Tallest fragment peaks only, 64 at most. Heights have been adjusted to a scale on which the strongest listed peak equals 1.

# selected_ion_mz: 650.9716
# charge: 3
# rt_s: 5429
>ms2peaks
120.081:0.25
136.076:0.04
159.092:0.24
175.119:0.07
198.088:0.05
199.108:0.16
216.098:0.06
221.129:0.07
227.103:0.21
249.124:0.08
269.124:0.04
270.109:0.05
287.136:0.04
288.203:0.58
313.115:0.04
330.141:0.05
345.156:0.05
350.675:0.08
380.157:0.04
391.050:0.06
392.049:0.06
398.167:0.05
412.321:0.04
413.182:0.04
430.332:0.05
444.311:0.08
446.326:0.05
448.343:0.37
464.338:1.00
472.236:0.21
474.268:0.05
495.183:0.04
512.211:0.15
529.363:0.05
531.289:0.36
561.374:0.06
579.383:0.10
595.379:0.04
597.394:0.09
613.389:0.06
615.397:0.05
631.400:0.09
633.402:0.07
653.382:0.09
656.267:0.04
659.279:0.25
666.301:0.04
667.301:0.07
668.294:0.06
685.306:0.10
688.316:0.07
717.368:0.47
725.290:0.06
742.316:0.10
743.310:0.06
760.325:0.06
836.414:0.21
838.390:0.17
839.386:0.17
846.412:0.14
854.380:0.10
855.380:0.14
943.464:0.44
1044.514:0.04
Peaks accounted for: imm(F) at 120.081, imm(W) at 159.092, y1 at 175.119, int. SQ-H2O at 198.088, int. TP at 199.108, int. SQ at 216.098, int. FT-CO at 221.129, int. PE at 227.103, int. FT at 249.124, int. ASQ-H2O at 269.124, b3 at 270.109, int. ASQ at 287.136, y2 at 288.203, int. SQN at 330.141, y6-NH3++ at 350.675, b4-H2O at 380.157, b4 at 398.167, int. PEW at 413.182, y8++ at 472.236, y4 at 474.268, b5-NH3 at 495.183, b5 at 512.211, y5 at 531.289, int. PEWGAD at 656.267, b6 at 659.279, y6 at 717.368, b7-H2O at 742.316, b7 at 760.325, y7 at 846.412, y8 at 943.464, y9 at 1044.514
Sequence: (pyro)-QASQNFTFTPEWGADLR
Estimated confidence: very high, 99%
Could also be: none found
Elemental formula: C88H123N23O28
Theoretical neutral mass: 1949.8908 Da
Mass error: +1.1 ppm
From protein: Asparaginyl-tRNA synthetase (NARS2, Q96I59)
Position in protein: 332-348
Species: Homo sapiens

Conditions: The sample analysed here came from Homo sapiens. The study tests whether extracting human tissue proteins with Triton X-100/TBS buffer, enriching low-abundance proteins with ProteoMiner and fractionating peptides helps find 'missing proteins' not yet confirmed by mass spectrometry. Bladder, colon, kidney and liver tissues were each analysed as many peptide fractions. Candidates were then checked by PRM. Peptides were generated by digestion with trypsin. Frag. method: HCD.